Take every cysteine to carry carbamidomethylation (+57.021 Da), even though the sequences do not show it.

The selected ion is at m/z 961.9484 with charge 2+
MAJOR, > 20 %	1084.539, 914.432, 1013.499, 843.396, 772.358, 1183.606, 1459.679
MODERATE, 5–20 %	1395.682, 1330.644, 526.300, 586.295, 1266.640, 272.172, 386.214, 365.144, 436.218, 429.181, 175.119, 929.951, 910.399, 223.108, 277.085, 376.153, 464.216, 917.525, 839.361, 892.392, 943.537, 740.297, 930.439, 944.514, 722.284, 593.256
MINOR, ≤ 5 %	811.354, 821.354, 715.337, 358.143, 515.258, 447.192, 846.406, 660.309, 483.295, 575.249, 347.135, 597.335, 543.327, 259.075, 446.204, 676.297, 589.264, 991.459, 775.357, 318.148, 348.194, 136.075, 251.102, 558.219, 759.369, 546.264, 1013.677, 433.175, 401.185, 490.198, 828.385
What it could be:
1. SYGGVEM(ox)VAVAAGEAENPR	99%
Modified residues: oxidation on M7; Monoisotopic mass: 1921.8840 Da; Matched intensity: 88%; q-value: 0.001; Protein: Amino acid permease/ SLC12A domain-containing protein (SMACR_09625, A0A8S8ZFP5); Residues: 264-282; Protein's organism: Sordaria macrospora; Neutral mass: 1921.882 Da; Order not shown by the fragments: S1-Y2
Fragment assignments:
y11+ 1084.539
y9+ 914.432
y10+ 1013.499
y8+ 843.396
y7+ 772.358
y12+ 1183.606
y14+ 1459.679
y14-CH4SO+ 1395.682
y13+ 1330.644
y5+ 586.295
y13-CH4SO+ 1266.640
y2+ 272.172
y3+ 386.214
b4+ 365.144
a5+ 436.218
y1+ 175.119
parent-CH4SO++ 929.951
b9+ 910.399
a2+ 223.108
internal-EM(ox) 277.085
internal-VEM(ox) 376.153
b5+ 464.216
b8+ 839.361
b9-H2O+ 892.392
b7+ 740.297
b7-H2O+ 722.284
b6+ 593.256
b8-H2O+ 821.354
y6+ 715.337
internal-VEM(ox)-H2O 358.143
y4+ 515.258
internal-EM(ox)VA 447.192
b6-H2O+ 575.249
b4-H2O+ 347.135
internal-EM(ox)-H2O 259.075
b5-H2O+ 446.204
b7-CH4SO+ 676.297
b10-H2O+ 991.459
internal-M(ox)VA 318.148
immonium Y 136.075
b2+ 251.102
internal-GVEM(ox) 433.175
y17-NH3++ 828.385

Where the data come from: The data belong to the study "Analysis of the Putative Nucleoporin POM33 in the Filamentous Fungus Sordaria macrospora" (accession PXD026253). Derived from Sordaria macrospora. Experimental condition: material: mycelium; medium: biomalt maize medium (BMM), liquid; time: 3 days growth; extract: anti-TagRFP-T pulldown, in-gel tryptic digest. Digestion protease: trypsin. Instrument: Q Exactive HF. The software merged each recognised isotope cluster into one peak at charge 1.